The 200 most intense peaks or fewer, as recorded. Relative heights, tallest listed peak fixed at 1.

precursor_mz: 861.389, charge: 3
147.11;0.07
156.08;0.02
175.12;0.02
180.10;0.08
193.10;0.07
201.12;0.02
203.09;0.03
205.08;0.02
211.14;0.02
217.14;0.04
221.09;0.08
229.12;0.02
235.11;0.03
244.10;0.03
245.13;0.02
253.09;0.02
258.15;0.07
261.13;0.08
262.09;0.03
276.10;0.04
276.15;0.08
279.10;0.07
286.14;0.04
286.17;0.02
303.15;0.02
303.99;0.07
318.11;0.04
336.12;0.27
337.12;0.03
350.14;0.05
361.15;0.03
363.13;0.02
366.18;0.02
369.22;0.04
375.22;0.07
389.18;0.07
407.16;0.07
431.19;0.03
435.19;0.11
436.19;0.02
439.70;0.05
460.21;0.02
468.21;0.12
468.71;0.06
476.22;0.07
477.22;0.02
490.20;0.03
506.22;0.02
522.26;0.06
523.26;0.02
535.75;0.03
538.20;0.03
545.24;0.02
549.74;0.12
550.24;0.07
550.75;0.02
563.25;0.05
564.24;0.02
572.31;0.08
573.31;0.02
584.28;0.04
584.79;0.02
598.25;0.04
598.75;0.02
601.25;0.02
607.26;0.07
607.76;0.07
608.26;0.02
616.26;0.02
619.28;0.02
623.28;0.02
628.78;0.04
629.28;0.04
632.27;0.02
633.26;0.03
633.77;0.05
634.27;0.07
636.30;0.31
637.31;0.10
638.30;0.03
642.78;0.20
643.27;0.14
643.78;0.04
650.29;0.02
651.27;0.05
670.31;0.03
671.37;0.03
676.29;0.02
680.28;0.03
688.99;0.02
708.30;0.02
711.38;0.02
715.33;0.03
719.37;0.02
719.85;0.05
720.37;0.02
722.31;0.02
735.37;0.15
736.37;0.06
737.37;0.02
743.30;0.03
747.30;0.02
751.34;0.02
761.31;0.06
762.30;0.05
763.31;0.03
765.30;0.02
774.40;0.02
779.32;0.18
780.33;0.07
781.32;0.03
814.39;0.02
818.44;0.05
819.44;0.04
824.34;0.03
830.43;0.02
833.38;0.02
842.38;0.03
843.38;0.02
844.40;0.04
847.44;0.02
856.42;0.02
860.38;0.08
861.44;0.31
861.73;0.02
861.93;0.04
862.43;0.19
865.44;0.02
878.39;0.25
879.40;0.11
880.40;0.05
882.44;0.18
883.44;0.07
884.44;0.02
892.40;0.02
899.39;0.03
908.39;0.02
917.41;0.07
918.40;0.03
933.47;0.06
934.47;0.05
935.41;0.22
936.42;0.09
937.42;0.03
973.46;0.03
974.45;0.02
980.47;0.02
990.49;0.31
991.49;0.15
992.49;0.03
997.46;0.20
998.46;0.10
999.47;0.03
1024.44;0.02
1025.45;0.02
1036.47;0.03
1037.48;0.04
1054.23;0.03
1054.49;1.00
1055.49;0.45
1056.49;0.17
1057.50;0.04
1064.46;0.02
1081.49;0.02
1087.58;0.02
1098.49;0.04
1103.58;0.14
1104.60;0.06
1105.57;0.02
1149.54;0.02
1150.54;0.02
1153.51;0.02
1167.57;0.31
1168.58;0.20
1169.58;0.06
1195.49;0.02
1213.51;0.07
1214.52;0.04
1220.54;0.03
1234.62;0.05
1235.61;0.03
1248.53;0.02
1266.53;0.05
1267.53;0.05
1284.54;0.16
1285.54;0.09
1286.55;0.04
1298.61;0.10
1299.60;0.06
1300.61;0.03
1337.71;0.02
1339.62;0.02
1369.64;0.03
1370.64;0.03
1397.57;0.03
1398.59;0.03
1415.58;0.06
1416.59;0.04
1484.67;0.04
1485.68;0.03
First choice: IM(+15.99)QSSSEVGYDAMLGDFVNM(+15.99)VEK
ID confidence: firm, 99%
Close rivals: n/a
Chemical formula: C109H172N26O40S3
Monoisotopic mass: 2581.1386 Da
Matched intensity: 69%
Protein: 60 kDa heat shock protein, mitochondrial (HSPD1, P31081)
Measured neutral mass: 2581.145 Da
Order not shown by the fragments: I1-M2
Explained peaks:
147.11 → y1
193.10 → int(GY-CO)
201.12 → int(EV-CO)
203.09 → int(AM)
217.14 → int(ML-CO)
221.09 → int(GY)
229.12 → int(EV)
245.13 → int(ML)
258.15 → y2-H2O
261.13 → b2
262.09 → int(NM(+15.99))
276.10 → int(M(+15.99)Q)
276.15 → y2
279.10 → int(YD)
286.14 → int(EVG)
318.11 → int(DAM)
336.12 → int(GYD)
337.12 → int(GYD) M+1
350.14 → int(YDA)
361.15 → int(VNM(+15.99))
363.13 → int(M(+15.99)QS)
375.22 → y3
389.18 → b3
407.16 → int(GYDA)
431.19 → int(DAML)
435.19 → int(VGYD)
436.19 → int(VGYD) M+1
476.22 → b4
477.22 → b4 M+1
490.20 → int(NM(+15.99)VE)
522.26 → y4
523.26 → y4 M+1
545.24 → b5-H2O
563.25 → b5
572.31 → y5-CH4SO
573.31 → y5-CH4SO M+1
584.28 → y10++
584.79 → y10++ M+1
619.28 → y5-NH3
632.27 → b6-H2O
636.30 → y5
637.31 → y5 M+1
650.29 → b6
715.33 → b7-CH4SO
735.37 → y6
736.37 → y6 M+1
761.31 → b7-H2O
762.30 → b7-NH3
763.31 → b7-NH3 M+1
779.32 → b7
780.33 → b7 M+1
814.39 → b8-CH4SO
818.44 → y7-CH4SO
819.44 → y7-CH4SO M+1
878.39 → b8
879.40 → b8 M+1
880.40 → b8 M+2
882.44 → y7
883.44 → y7 M+1
884.44 → y7 M+2
917.41 → b9-H2O
933.47 → y8-CH4SO
934.47 → y8-CH4SO M+1
935.41 → b9
936.42 → b9 M+1
937.42 → b9 M+2
990.49 → y9-CH4SO
991.49 → y9-CH4SO M+1
992.49 → y9-CH4SO M+2
997.46 → y8
998.46 → y8 M+1
1036.47 → y9-H2O
1054.49 → y9
1055.49 → y9 M+1
1056.49 → y9 M+2
1057.50 → y9 M+3
1098.49 → b10
1103.58 → y10-CH4SO
1150.54 → y10-NH3
1167.57 → y10
1168.58 → y10 M+1
1169.58 → y10 M+2
1195.49 → b11-H2O
1213.51 → b11
1214.52 → b11 M+1
1220.54 → b12-CH4SO
1234.62 → y11-CH4SO
1266.53 → b12-H2O
1267.53 → b12-H2O M+1
1284.54 → b12
1285.54 → b12 M+1
1286.55 → b12 M+2
1298.61 → y11
1369.64 → y12
1370.64 → y12 M+1
1397.57 → b13-H2O
1415.58 → b13
1416.59 → b13 M+1
1484.67 → y13
1485.68 → y13 M+1

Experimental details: Sample origin: Bos taurus. Recorded for this sample: material: hypothalamic arcuate nucleus. Enzymatic digestion was performed using trypsin. Fragment spectra were generated by HCD and measured on Q Exactive HF.